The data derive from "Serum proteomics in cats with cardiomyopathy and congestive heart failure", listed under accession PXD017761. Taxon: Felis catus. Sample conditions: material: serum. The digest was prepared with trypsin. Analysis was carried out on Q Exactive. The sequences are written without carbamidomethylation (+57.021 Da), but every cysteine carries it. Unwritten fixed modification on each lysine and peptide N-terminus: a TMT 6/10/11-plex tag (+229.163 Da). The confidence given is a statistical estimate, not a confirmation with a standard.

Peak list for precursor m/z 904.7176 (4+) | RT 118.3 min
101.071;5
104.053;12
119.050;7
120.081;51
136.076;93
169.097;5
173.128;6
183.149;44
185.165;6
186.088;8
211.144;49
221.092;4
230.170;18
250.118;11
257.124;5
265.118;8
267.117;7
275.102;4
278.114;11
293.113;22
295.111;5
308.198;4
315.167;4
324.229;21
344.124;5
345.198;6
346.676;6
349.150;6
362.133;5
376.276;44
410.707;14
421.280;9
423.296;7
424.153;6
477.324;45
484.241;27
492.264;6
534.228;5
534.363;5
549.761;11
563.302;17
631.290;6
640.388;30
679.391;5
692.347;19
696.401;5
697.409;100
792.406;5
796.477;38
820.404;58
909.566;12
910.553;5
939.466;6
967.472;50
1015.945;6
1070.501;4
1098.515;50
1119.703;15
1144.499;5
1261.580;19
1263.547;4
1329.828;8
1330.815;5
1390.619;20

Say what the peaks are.
y1+ +K = 376.276; y2+ +T = 477.324; y3+ +Y = 640.388; y4+ +G = 697.409; y5+ +V = 796.477; y6+ +L = 909.566; y8+ +PL = 1119.703; y10+ +PL = 1329.828; b1+ +D = 345.198; b2+ +F = 492.264; b3+ +A = 563.302; b4+ +E = 692.347; b5+ +Q = 820.404; b6+ +F = 967.472; b7+ +M = 1098.515; b8+ +Y = 1261.580; b9+ +E = 1390.619; y4-H2O+ = 679.391; a5+ = 792.406; int. AP = 169.097; int. PL-CO = 183.149; int. GQ = 186.088; int. PL = 211.144; int. YG = 221.092; int. NY-CO = 250.118; int. GQA = 257.124; int. YT = 265.118; int. MY-CO = 267.117; int. YE-H2O = 275.102; int. NY = 278.114; int. YE = 293.113; int. MY = 295.111; int. PLP = 308.198; int. SIN = 315.167; int. LPL = 324.229; int. YGQ = 349.150; int. PLPL = 421.280; int. PLLV = 423.296; int. MYE = 424.153; int. PLPLL = 534.363; imm(Q) = 101.071; imm(M) = 104.053; imm(F) = 120.081; imm(Y) = 136.076; whole tag = 230.170

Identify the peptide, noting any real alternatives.
DFAEQFMYEYSINYGQAPLPLLVGYTK [confident, 99%]